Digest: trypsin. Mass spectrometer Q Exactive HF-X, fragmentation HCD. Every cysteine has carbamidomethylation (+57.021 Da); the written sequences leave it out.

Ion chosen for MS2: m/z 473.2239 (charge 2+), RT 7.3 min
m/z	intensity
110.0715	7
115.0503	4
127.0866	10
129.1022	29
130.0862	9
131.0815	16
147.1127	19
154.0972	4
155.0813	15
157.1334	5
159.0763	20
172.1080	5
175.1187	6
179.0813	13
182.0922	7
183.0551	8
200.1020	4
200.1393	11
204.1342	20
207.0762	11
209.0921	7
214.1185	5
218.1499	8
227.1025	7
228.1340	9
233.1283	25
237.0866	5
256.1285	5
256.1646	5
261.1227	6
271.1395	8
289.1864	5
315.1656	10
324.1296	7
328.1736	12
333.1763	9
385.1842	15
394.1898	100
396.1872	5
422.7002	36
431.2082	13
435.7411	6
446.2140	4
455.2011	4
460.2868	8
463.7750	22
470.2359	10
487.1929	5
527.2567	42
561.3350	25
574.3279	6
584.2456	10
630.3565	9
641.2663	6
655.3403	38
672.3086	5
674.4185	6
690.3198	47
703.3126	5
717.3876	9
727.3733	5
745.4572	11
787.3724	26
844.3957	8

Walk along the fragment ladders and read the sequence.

With m/z 473.2239 and charge 2+, the precursor has a neutral mass of 944.433 Da.

y ladder, read from the C-terminal end, beginning with water plus a proton (19.018):
y1 147.1127: +128.0949 = K
y2 204.1342: +57.0215 = G
y3 333.1763: +129.0421 = E
y4 470.2359: +137.0596 = H
y5 527.2567: +57.0208 = G
y6 690.3198: +163.0631 = Y
y7 787.3724: +97.0526 = P
y8 844.3957: +57.0233 = G
Delta (MH+ - last y): 101.04 = T

b series read N-terminus first; origin at a proton (1.007):
b2 159.0763: +158.0690 = possibly A + S, or G + T
b3 256.1285: +97.0522 = P

The peptide comes out as TGPYGHEGK, calculated mass 944.435 Da.

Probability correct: 99%
Fragment assignments:
110.0715  H immonium
127.0866  GP-CO internal
129.1022  y1-H2O
130.0862  y1-NH3
131.0815  a2
147.1127  y1
155.0813  GP internal
159.0763  b2
204.1342  y2
228.1340  a3
233.1283  PY-CO internal
256.1285  b3
261.1227  PY internal
315.1656  y3-H2O
324.1296  GHE internal
333.1763  y3
385.1842  y7-H2O++
394.1898  y7++
422.7002  y8++
455.2011  PYGH internal
470.2359  y4
487.1929  YGHE internal
527.2567  y5
584.2456  PYGHE internal
641.2663  PYGHEG internal
672.3086  y6-H2O
690.3198  y6
787.3724  y7
844.3957  y8